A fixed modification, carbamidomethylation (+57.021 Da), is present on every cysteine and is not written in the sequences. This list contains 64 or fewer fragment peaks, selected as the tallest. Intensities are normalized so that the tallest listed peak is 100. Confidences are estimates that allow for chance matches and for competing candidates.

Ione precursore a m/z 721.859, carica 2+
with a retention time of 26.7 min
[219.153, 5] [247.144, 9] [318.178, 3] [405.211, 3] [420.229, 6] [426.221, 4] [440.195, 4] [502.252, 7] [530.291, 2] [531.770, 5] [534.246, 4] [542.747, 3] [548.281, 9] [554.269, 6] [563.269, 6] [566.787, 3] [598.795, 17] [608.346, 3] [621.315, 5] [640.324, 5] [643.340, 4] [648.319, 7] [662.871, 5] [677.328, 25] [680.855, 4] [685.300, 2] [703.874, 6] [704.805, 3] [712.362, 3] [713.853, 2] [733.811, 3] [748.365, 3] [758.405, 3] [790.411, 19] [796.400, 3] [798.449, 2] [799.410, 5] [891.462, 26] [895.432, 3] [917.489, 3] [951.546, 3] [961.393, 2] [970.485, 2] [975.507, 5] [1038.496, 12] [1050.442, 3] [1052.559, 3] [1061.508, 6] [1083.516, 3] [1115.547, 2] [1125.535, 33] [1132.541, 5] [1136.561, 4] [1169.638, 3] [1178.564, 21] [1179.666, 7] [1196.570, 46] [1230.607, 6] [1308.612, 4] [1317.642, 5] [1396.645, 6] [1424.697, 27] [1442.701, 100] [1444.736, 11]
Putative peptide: FVASM(+15.99)TLEQLCK
Conf.: near certain
PTMs: oxidation on M5
Molecular formula: C62H103N15O20S2
Theoretical neutral mass: 1441.6945 Da
Explained intensity: 66%
Observed mass: 1441.703 Da
Order not shown by the fragments: C11-K12
Fragment ions:
[219.153, 5][a2] [247.144, 9][b2] [318.178, 3][b3] [405.211, 3][b4] [420.229, 6][y3] [426.221, 4][unknown] [440.195, 4][unknown] [502.252, 7][unknown] [530.291, 2][unknown] [531.770, 5][unknown] [534.246, 4][b5-H2O] [542.747, 3][unknown] [548.281, 9][y4] [554.269, 6][y9-H2O^2] [563.269, 6][y9^2] [566.787, 3][y10-CH4SO^2] [598.795, 17][y10^2] [608.346, 3][unknown] [621.315, 5][unknown] [640.324, 5][unknown] [643.340, 4][unknown] [648.319, 7][y11^2] [662.871, 5][unknown] [677.328, 25][y5] [680.855, 4][unknown] [685.300, 2][unknown] [703.874, 6][unknown] [704.805, 3][unknown] [712.362, 3][unknown] [713.853, 2][unknown] [733.811, 3][unknown] [748.365, 3][b7-H2O] [758.405, 3][unknown] [790.411, 19][y6] [796.400, 3][unknown] [798.449, 2][unknown] [799.410, 5][unknown] [891.462, 26][y7] [895.432, 3][b8] [917.489, 3][unknown] [951.546, 3][unknown] [961.393, 2][unknown] [970.485, 2][unknown] [975.507, 5][unknown] [1038.496, 12][y8] [1050.442, 3][unknown] [1052.559, 3][unknown] [1061.508, 6][unknown] [1083.516, 3][unknown] [1115.547, 2][unknown] [1125.535, 33][y9] [1132.541, 5][unknown] [1136.561, 4][b10] [1169.638, 3][unknown] [1178.564, 21][y10-H2O] [1179.666, 7][unknown] [1196.570, 46][y10] [1230.607, 6][unknown] [1308.612, 4][unknown] [1317.642, 5][unknown] [1396.645, 6][unknown] [1424.697, 27][unknown] [1442.701, 100][p] [1444.736, 11][unknown]

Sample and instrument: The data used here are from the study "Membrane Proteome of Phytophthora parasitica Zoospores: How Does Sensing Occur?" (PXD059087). Sample origin: Phytophthora nicotianae. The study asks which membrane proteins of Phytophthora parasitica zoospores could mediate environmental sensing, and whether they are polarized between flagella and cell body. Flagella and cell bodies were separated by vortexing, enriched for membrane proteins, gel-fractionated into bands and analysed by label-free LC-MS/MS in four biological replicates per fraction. Recorded for this sample: material: zoospore flagella membrane fraction; time: zoospore stage; medium: V8 liquid medium, then 2% water agar for 7 days, zoospores released in water; extract: membrane-enriched (Mem-PER), SDS-PAGE gel band in-gel tryptic digest. Proteolysis: trypsin. Instrument for these spectra: timsTOF Pro.